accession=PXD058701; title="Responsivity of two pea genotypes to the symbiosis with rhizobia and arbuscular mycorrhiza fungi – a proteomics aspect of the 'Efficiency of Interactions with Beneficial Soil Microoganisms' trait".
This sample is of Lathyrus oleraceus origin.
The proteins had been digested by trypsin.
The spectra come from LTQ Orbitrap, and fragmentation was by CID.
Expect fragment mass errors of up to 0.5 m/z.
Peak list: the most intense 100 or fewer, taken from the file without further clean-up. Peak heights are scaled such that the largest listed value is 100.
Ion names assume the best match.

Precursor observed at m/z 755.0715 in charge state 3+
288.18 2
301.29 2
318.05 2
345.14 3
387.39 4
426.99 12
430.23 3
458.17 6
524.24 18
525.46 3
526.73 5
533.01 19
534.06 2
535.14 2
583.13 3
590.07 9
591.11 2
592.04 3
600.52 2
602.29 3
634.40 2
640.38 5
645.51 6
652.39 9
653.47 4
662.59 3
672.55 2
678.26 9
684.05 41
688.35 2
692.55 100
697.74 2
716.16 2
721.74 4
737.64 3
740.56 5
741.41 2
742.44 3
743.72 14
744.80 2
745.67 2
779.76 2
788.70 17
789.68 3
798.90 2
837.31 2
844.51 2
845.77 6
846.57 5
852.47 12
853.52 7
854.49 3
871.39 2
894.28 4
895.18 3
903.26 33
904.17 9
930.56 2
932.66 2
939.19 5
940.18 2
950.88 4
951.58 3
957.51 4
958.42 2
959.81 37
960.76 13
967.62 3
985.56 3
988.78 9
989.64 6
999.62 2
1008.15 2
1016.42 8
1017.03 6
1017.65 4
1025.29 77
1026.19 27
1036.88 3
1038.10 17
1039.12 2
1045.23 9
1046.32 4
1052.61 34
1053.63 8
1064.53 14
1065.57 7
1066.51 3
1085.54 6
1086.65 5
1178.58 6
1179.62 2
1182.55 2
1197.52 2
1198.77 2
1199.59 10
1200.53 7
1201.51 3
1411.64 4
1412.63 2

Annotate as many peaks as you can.
- y2, 288.18
- y3, 387.39
- y4, 524.24
- y5, 652.39
- y7, 852.47
- y7 2+, 426.99
- y8, 967.62
- y9, 1064.53
- y9 2+, 533.01
- y10, 1178.58
- y10 2+, 590.07
- y13 2+, 788.70
- y15 2+, 903.26
- y16 2+, 959.81
- y17 2+, 1025.29
- y17 3+, 684.05
- b6, 688.35
- b7, 844.51
- b8, 957.51
- b9, 1085.54
- b10, 1199.59
- b12, 1411.64
- b17 2+, 988.78
- b18 2+, 1045.23
- y5 iso1, 653.47
- y7 iso1, 853.52
- b8 iso1, 958.42
- y9 iso1, 1065.57
- b9 iso1, 1086.65
- y10 iso1, 1179.62
- b10 iso1, 1200.53
- b12 iso1, 1412.63

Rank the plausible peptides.
TLMLNDRIQNPDSLQHVLR (0.99)